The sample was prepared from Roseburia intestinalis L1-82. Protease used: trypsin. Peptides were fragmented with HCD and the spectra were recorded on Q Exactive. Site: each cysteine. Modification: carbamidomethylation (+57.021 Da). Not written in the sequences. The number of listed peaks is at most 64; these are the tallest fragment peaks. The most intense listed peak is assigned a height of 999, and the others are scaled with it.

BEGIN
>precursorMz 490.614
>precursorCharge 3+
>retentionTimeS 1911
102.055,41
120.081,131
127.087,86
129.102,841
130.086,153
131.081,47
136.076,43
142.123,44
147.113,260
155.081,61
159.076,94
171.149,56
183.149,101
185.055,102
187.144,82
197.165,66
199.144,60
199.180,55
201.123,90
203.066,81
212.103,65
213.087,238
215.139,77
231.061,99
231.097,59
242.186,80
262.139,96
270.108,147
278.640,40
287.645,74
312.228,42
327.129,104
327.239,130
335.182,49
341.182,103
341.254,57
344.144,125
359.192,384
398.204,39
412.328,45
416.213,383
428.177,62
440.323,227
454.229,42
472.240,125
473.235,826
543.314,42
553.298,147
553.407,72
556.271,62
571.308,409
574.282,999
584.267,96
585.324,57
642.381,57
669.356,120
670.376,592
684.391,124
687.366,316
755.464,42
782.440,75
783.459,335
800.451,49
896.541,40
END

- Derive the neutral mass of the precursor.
  1468.820 Da, i.e. (m/z − 1.00728) × 3.

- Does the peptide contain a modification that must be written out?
  The answer is no.

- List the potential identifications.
  1. DDIKVVILTGGPDK (prob. 99%)

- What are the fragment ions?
  127.087 (GP-CO internal), 129.102 (y1-H2O), 130.086 (y1-NH3), 131.081 (TG-CO internal), 147.113 (y1), 155.081 (GP internal), 159.076 (TG internal), 171.149 (VV-CO internal), 187.144 (LT-CO internal), 199.144 (VV internal), 203.066 (a2), 212.103 (GGP internal), 213.087 (PD internal), 215.139 (LT internal), 231.061 (b2), 242.186 (IK internal), 262.139 (y2), 270.108 (GPD internal), 278.640 (y6-H2O++), 287.645 (y6++), 312.228 (VVI internal), 327.129 (GGPD internal), 327.239 (KVV internal), 335.182 (y7-H2O++), 341.182 (y3-H2O), 341.254 (IKV internal), 344.144 (b3), 359.192 (y3), 398.204 (y4-H2O), 416.213 (y4), 440.323 (IKVV internal), 454.229 (b4-H2O), 472.240 (b4), 473.235 (y5), 543.314 (a5), 553.298 (b5-H2O), 556.271 (y6-H2O), 571.308 (b5), 574.282 (y6), 642.381 (a6), 669.356 (y7-H2O), 670.376 (b6), 687.366 (y7), 755.464 (a7), 782.440 (y8-H2O), 783.459 (b7), 800.451 (y8), 896.541 (b8)

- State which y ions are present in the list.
  y1, y2, y3, y4, y5, y6, y7 and y8.

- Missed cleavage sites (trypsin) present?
  The enzyme failed to cut after K4, giving a count of 1.

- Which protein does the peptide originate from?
  short-chain-enoyl-CoA hydratase (crt, C7G753), residues 48 to 61.

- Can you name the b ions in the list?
  b2, b3, b4, b5, b6, b7 and b8.